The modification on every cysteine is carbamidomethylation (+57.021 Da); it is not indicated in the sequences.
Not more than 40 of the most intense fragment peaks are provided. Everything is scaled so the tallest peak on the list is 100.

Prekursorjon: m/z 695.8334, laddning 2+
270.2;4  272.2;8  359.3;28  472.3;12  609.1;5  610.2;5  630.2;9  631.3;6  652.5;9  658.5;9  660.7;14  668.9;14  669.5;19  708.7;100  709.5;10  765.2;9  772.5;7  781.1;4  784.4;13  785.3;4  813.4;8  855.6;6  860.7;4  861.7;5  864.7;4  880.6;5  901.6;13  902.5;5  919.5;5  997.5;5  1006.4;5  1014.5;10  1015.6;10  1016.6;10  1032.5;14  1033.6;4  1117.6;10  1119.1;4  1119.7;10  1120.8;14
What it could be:
#1 SSVTDENWLSPR - firm, 99%
Monoisotopic mass: 1389.6525 Da | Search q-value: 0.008 | Protein match: Nuclear factor of activated T-cells, cytoplasmic 3 (NFATC3, Q12968)
What each peak is:
m/z 272.2: y2
m/z 359.3: y3
m/z 472.3: y4 or b5-H2O
m/z 609.1: y10²⁺
m/z 652.5: y11²⁺
m/z 658.5: y5
m/z 772.5: y6
m/z 901.6: y7
m/z 919.5: b8
m/z 1014.5: b9-H2O
m/z 1015.6: b9-NH3
m/z 1016.6: y8
m/z 1032.5: b9
m/z 1033.6: b9 isotope
m/z 1117.6: y9
m/z 1119.7: b10

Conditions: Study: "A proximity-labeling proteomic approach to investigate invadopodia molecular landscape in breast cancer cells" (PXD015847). Taxon: Homo sapiens. The sample: strain: MDA-MB-231; material: cells; extract: avidin pulldown of biotinylated proteins. The proteins had been digested by trypsin. Mass spectrometer: LTQ Orbitrap Velos. The fragment scans are low resolution (about ±0.5 m/z).